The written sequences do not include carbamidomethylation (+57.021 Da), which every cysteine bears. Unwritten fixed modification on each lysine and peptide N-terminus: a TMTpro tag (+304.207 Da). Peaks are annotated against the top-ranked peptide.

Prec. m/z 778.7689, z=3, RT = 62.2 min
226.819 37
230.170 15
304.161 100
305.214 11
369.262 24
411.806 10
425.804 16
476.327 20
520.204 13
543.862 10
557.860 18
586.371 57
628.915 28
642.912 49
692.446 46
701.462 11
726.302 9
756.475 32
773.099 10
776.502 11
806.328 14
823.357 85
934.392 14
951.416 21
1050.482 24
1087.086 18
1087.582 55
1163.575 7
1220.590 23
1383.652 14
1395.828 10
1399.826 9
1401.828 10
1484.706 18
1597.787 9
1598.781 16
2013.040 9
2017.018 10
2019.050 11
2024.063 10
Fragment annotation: 304.161 y2; 305.214 cleaved tag; 369.262 b1^2; 425.804 b2^2; 476.327 b3^2; 520.204 internal PGSYD; 557.860 b4^2; 586.371 b5^2; 642.912 b6^2; 692.446 b7^2; 726.302 y6; 756.475 b8^2; 773.099 precursor-NH3^3; 806.328 y7-NH3; 823.357 y7; 934.392 y8-NH3; 951.416 y8; 1050.482 y9; 1163.575 y10; 1220.590 y11; 1383.652 y12; 1484.706 y13; 1597.787 y14; 1598.781 y14 isotope
Peptide: KITYGIVQPGSYDER (0.99)
Precursor error: -1.2 ppm | Protein match: Type I restriction-modification system, S subunit (hsdS, Q6MH62) | Protein positions: 232-246 | Species: Bdellovibrio bacteriovorus | Precursor neutral mass: 2333.285 Da | Order taken from the database: G10-D13, E14-R15

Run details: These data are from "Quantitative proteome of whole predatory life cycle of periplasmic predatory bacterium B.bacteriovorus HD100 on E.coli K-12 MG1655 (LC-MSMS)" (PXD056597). The sample comes from Bdellovibrio bacteriovorus HD100. The sample: strain: HD100 and K-12 MG1655; material: cell pellet; genotype: wild type; medium: Ca/HEPES buffer. Digestion of the proteins employed trypsin. Spectrometer: Orbitrap Fusion Lumos.